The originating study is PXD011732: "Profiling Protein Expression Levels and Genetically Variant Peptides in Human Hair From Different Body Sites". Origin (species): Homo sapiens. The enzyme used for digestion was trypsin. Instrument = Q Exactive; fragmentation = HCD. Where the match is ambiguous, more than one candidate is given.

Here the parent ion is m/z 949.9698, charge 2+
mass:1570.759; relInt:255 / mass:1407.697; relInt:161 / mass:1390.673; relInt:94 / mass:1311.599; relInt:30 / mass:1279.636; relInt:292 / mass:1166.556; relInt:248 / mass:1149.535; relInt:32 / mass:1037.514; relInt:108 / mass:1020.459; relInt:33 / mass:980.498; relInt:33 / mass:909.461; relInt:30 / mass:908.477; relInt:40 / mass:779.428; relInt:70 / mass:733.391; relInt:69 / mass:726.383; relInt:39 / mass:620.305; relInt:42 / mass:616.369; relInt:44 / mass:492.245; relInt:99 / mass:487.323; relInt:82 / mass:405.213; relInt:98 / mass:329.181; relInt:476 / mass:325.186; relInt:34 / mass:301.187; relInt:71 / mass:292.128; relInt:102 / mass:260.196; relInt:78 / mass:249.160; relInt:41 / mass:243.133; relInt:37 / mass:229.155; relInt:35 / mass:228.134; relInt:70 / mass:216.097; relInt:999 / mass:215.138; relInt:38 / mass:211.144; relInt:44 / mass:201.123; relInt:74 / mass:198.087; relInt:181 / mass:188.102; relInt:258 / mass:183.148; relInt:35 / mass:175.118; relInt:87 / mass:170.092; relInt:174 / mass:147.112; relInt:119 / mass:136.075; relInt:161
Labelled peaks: [(147.112, "y1"), (260.196, "y2"), (487.323, "y4"), (616.369, "y5"), (779.428, "y6"), (908.477, "y7"), (1037.514, "y8"), (1166.556, "y9"), (1279.636, "y10"), (1407.697, "y11"), (1570.759, "y12"), (216.097, "b2"), (329.181, "b3"), (492.245, "b4"), (620.305, "b5"), (733.391, "b6"), (1149.535, "y9-NH3"), (1390.673, "y11-NH3"), (198.087, "b2-H2O"), (188.102, "a2"), (301.187, "a3"), (215.138, "internal-LE-CO"), (228.134, "internal-NL"), (243.133, "internal-LE"), (292.128, "internal-YQ"), (405.213, "internal-IYQ"), (136.075, "Imm-Y")]
ID: [Carbamidomethyl]-SAIYQLEEEYENLLK
Estimated confidence: medium
Neutral mass: 1897.925 Da